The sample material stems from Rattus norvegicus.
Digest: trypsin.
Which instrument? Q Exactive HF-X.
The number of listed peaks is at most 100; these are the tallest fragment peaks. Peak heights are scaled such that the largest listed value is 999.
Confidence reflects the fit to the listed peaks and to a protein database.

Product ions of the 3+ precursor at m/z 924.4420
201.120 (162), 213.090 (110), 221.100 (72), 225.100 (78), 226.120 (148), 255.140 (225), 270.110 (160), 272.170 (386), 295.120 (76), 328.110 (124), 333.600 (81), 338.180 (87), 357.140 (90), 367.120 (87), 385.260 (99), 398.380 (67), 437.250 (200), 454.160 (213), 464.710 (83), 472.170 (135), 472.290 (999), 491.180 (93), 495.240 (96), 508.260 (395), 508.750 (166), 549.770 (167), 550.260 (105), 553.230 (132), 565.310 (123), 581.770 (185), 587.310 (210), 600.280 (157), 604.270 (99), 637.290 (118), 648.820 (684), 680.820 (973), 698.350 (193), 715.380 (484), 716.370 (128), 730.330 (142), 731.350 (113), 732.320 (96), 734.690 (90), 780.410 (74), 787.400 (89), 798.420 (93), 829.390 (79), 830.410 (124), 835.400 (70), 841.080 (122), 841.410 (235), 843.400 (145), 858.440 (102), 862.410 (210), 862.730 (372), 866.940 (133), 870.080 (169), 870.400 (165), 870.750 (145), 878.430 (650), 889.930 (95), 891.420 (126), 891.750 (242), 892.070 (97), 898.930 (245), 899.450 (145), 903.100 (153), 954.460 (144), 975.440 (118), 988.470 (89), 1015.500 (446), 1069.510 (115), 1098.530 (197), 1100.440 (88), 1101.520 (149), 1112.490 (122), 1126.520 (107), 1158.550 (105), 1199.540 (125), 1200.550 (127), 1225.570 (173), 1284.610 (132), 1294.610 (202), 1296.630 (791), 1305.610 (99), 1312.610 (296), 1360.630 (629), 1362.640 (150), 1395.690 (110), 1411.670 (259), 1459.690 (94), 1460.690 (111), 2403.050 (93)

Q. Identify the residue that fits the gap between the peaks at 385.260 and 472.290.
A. That is a gap of 87.030, so it matches serine (S) (residue mass 87.032).

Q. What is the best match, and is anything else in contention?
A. VSGPDDYLQHSIVPTM[Oxidation]HYQDSLPR
Confidence in the match: fairly confident
Alternatives: n/a

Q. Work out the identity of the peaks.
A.
ion	m/z
y2	272.170
y3	385.260
y4	472.290
y5	587.310
y6	715.380
y7	878.430
y8	1015.500
y8²⁺	508.260
y9²⁺	581.770
y11	1360.630
y11²⁺	680.820
y12	1459.690
y14²⁺	830.410
y15²⁺	898.930
y19²⁺	1158.550
y21³⁺	843.400
y22³⁺	862.410
y23³⁺	891.420
b9	975.440
b10	1112.490
b11	1199.540
b11²⁺	600.280
b12	1312.610
b13	1411.670
y6-NH3	698.350
y9-CH4SO	1098.530
y9-CH4SO²⁺	549.770
y11-CH4SO	1296.630
y11-CH4SO²⁺	648.820
y12-CH4SO	1395.690
y15-CH4SO²⁺	866.940
y15-H2O²⁺	889.930
y16-NH3²⁺	954.460
y22-NH3²⁺	1284.610
b3-H2O	226.120
b6-H2O	553.230
b12-H2O	1294.610
b16-NH3²⁺	870.400
int. HS	225.100
int. GPD	270.110
int. HSI	338.180
int. SGPD	357.140
int. HSIV	437.250
int. PDDY	491.180
int. PDDYLQ	732.320
y23³⁺ M+1	891.750
b11 M+1	1200.550
y12 M+1	1460.690